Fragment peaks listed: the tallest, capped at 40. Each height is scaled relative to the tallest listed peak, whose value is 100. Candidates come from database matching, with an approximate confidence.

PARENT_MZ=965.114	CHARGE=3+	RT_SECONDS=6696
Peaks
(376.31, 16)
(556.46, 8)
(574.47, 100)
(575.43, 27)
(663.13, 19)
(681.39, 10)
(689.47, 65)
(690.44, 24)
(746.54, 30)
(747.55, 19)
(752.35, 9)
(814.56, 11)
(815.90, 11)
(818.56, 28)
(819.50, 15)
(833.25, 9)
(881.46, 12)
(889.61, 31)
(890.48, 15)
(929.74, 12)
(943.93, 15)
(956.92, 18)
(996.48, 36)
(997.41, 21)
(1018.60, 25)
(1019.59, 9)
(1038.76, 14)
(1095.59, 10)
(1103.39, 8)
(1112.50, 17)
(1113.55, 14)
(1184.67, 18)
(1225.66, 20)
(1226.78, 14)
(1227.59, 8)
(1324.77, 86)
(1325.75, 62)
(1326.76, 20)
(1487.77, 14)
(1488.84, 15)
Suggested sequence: (tmt)-MSEM(ox)C(cam)EVLVYDSWEAEDPTK(tmt) (0.60); (tmt)-M(ox)SEMC(cam)EVLVYDSWEAEDPTK(tmt) (0.35)
Positional isomers that this scan does not fully resolve.
Measured neutral mass: 2892.320 Da
Peak labels, assuming the first:
y3 574.47
b9 1324.77
y4 689.47
b9 iso1 1325.75
y15-H2O 2+ or b6-NH3 996.48
y6 889.61
y5 818.56
y3 iso1 575.43
y7 1018.60
y4 iso1 690.44
b8 1225.66
b9 2+ 663.13
b7 1112.50
y1 376.31
b10 iso1 1488.84
y6 iso1 890.48
y5 iso1 819.50
b8 iso1 1226.78
b10 1487.77
b7 iso1 1113.55
b15 2+ 1038.76
b13-H2O 2+ 929.74
y7 iso1 1019.59
y3-H2O 556.46
b16 2+ 1103.39

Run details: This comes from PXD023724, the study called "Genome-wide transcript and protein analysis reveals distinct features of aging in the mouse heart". Organism(s): Mus musculus. The sample: strain: Diversity Outbred; material: heart; mixed in run: 10 mice of ages 6, 12 and 18 months, both sexes. The digestion used trypsin. Fragmentation by CID; spectra measured on Orbitrap Fusion. Expect fragment mass errors of up to 0.5 m/z.